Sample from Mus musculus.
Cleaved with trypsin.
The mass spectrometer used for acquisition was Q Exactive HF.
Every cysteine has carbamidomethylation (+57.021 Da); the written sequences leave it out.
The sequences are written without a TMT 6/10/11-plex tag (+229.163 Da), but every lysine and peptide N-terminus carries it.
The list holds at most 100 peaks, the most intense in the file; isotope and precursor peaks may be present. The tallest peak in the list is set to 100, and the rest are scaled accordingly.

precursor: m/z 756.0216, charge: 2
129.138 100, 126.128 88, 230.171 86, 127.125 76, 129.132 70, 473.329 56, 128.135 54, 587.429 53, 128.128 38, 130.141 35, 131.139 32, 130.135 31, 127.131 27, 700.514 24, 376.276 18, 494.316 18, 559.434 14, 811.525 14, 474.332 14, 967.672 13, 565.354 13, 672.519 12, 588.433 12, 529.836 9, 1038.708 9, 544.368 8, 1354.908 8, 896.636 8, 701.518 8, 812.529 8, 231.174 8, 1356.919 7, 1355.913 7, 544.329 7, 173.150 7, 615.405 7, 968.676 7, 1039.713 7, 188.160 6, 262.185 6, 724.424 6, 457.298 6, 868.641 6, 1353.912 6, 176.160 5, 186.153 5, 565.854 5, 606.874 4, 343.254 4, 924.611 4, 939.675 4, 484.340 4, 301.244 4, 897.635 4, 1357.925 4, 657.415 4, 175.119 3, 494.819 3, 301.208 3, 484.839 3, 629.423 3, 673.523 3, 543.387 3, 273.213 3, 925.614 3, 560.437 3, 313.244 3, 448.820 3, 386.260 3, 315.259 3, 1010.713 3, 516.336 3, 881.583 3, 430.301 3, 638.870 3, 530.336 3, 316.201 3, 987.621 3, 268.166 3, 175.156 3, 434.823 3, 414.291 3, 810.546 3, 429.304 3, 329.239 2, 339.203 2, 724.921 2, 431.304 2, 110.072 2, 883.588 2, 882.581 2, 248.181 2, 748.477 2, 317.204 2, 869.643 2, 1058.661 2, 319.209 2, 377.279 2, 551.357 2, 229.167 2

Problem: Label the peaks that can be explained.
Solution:
376.276 → y1+ +K
473.329 → y2+ +P
544.368 → y3+ +A
615.405 → y4+ +A
811.525 → y6+ +PV
924.611 → y7+ +L
587.429 → b1+ +K
700.514 → b2+ +L
896.636 → b4+ +PV
448.820 → b4++
967.672 → b5+ +A
484.340 → b5++
1038.708 → b6+ +A
559.434 → a1+
672.519 → a2+
868.641 → a4+
939.675 → a5+
1010.713 → a6+
268.166 → int(PVA)
339.203 → int(PVAA)
230.171 → intact tag
126.128 → tag reporter
127.125 → tag reporter
127.131 → tag reporter
128.128 → tag reporter
128.135 → tag reporter
129.132 → tag reporter
129.138 → tag reporter
130.135 → tag reporter
130.141 → tag reporter
131.139 → tag reporter
231.174 → intact tag isotope
377.279 → y1+ isotope
474.332 → y2+ isotope
484.839 → b5++ isotope
560.437 → a1+ isotope
588.433 → b1+ isotope
673.523 → a2+ isotope
701.518 → b2+ isotope
812.529 → y6+ isotope
869.643 → a4+ isotope
897.635 → b4+ isotope
925.614 → y7+ isotope
968.676 → b5+ isotope
1039.713 → b6+ isotope

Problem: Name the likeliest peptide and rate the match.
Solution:
- KLPVAAPK (prob. 99%)

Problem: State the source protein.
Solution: Titin (Ttn, A2ASS6), residues 11827 to 11834.

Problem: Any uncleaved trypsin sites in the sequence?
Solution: 1, namely after K1.